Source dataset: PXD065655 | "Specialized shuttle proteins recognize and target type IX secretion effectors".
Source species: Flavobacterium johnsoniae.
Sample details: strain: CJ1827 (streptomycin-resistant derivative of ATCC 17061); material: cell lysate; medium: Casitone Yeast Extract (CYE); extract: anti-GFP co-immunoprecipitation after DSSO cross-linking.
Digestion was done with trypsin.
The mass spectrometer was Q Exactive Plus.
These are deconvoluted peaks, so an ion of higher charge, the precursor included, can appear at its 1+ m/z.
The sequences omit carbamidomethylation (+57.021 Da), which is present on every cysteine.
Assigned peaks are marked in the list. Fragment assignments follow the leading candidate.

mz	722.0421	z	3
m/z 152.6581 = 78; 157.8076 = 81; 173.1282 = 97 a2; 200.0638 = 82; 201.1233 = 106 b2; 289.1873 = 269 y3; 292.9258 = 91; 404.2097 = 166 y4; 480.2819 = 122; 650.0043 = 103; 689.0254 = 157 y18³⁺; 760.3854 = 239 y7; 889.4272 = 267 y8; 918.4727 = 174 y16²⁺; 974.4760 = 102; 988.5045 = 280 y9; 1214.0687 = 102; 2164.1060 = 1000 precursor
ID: VTQKELGKYEVEDQIDAAK (0.90)
Modifications: none
Error: -0.7 ppm
Intensity explained: 78%
Backbone bonds with an ion: 8 of 18
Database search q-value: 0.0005
Species: Flavobacterium johnsoniae
Neutral mass: 2163.104 Da
Residues whose order the peaks leave open: K4-E10, D13-I15, A17-K19